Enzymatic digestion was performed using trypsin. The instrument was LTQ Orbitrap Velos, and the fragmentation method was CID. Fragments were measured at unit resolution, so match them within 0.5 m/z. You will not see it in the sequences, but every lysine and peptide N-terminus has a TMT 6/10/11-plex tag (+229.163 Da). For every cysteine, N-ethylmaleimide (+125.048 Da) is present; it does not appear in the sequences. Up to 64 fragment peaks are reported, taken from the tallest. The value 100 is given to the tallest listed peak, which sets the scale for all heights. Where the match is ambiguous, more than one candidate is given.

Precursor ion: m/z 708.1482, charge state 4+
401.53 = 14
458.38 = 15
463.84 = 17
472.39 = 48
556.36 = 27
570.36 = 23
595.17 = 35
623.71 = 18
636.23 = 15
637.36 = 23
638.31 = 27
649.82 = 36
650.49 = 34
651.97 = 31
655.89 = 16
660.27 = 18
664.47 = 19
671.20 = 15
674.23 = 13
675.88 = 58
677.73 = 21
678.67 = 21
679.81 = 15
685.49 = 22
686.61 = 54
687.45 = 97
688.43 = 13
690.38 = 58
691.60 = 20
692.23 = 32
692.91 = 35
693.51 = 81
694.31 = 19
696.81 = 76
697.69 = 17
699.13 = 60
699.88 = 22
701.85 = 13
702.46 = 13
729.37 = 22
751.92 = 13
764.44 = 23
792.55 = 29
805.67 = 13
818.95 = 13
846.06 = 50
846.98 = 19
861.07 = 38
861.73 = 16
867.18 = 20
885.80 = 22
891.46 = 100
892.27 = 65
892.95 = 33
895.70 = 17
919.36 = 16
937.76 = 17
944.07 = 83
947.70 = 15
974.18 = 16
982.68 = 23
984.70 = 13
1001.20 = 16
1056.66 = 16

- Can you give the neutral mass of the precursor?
  From (m/z − 1.00728) × 4 we get 2828.564 Da.

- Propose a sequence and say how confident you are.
  1. NKQNPVYAPLYFPEELHRR | 0.99

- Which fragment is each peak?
  472.39: b4++; 570.36: b6++; 651.97: b7++; 687.45: b8++; 764.44: y12++; 792.55: b10++; 846.06: y13++; 895.70: y14++; 944.07: y15++; 947.70: b12++; 1001.20: y16++

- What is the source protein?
  Heme oxygenase 1 (Hmox1, P14901), residues 68 to 86.

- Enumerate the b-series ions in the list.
  b4, b6, b7, b8, b10 and b12.